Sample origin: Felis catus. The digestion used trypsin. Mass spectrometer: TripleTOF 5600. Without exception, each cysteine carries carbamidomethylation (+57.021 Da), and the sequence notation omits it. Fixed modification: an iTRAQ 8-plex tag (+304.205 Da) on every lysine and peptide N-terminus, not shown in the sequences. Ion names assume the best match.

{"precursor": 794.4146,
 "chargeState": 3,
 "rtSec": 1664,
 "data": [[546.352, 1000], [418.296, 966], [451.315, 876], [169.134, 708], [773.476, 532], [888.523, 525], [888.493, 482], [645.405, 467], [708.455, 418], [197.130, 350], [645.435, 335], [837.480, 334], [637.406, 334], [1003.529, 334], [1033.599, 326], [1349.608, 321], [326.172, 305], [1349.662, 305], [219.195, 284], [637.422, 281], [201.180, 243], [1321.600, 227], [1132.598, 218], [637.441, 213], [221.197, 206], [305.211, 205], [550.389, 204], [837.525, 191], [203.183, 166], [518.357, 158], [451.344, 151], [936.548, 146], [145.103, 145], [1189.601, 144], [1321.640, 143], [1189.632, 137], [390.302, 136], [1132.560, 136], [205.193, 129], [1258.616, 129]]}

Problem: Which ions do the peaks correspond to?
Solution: 169.134 -> PV-CO internal; 197.130 -> PV internal; 305.211 -> intact tag; 326.172 -> PVE internal; 390.302 -> a1; 418.296 -> b1; 451.315 -> y1; 518.357 -> a2; 546.352 -> b2; 550.389 -> y2; 637.422 -> y3; 645.435 -> b3; 708.455 -> y4; 773.476 -> b4; 888.523 -> b5; 1033.599 -> y7

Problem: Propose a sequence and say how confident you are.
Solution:
1. IQVQDNEGCPVEASVK [0.90]

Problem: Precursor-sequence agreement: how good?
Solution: The m/z calculates to 794.4245, so the error is -12.5 ppm.

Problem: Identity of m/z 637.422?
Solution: That peak, m/z 637.422, is y3: the last 3 residues (SVK), charge 1+.

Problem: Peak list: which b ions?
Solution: b1, b2, b3, b4 and b5.